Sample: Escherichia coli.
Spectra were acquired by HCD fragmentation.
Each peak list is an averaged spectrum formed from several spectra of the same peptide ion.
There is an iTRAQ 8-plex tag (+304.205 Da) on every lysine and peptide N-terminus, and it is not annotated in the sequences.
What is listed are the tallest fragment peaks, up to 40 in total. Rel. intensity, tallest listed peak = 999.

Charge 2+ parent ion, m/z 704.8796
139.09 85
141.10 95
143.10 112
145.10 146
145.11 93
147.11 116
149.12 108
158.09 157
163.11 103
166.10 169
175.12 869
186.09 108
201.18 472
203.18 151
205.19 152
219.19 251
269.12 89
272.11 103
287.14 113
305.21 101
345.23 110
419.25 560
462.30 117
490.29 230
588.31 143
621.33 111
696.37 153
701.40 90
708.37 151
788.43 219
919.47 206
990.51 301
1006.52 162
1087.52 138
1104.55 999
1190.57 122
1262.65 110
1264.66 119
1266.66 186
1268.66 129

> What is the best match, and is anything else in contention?
NAMSIANVER
Confidence: high, 99%

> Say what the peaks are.
175.12 → y1 +R
588.31 → y5
701.40 → y6 +I
788.43 → y7 +S
919.47 → y8 +M
990.51 → y9 +A
419.25 → b1 +N
490.29 → b2 +A
621.33 → b3 +M
708.37 → b4 +S
1006.52 → b7 +IAN
158.09 → y1-NH3
287.14 → y2-NH3
462.30 → a2
696.37 → parent-NH3(2+)
186.09 → AN internal
305.21 → intact tag

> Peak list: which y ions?
y1, y5, y6, y7, y8 and y9.

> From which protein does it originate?
Tellurite methyltransferase (tehB, P25397), residues 61 to 70.

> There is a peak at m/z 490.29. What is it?
The ion b2 gives the peak at m/z 490.29; it corresponds to the first 2 residues (NA), charge 1+.